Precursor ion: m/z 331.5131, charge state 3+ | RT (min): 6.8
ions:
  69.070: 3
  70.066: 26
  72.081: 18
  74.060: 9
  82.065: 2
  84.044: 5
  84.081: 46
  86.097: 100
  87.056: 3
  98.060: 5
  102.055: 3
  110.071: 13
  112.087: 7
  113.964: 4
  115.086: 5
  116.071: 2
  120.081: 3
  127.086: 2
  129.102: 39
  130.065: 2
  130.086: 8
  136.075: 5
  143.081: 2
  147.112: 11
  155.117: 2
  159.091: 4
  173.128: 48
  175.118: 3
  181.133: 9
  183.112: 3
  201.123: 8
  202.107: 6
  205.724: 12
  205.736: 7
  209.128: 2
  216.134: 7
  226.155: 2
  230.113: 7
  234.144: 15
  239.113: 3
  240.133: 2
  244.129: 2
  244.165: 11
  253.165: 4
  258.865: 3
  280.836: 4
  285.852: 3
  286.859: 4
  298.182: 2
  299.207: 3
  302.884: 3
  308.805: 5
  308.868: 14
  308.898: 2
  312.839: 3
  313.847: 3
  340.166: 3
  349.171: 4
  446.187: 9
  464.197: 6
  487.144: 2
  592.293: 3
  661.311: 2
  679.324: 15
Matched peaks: 147.112 [y1], 74.060 [y1^2], 234.144 [y2], 349.171 [y3], 464.197 [y4], 592.293 [y5], 679.324 [y6], 340.166 [y6^2], 201.123 [b2], 129.102 [y1-H2O], 130.086 [y1-NH3], 216.134 [y2-H2O], 446.187 [y4-H2O], 661.311 [y6-H2O], 183.112 [b2-H2O], 173.128 [a2], 244.129 [internal-KD], 84.081 [K-NH3 immonium], 86.097 [L/I immonium]
Plausible peptides:
1. LSISKDN[Deamidated]SK (confidence 0.99)
Theoretical neutral mass: 991.5186 Da; Precursor error: -1.1 ppm; Share of listed intensity explained: 59%; Residues the ladder does not order: L1-S2

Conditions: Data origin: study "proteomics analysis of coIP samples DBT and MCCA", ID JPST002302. Species of origin: Mus musculus. Recorded for this sample: genotype: wild type; treatment: IgG control pull-down. Proteolysis was carried out with trypsin. The fragmentation method was HCD, and the measurements were made on Q Exactive.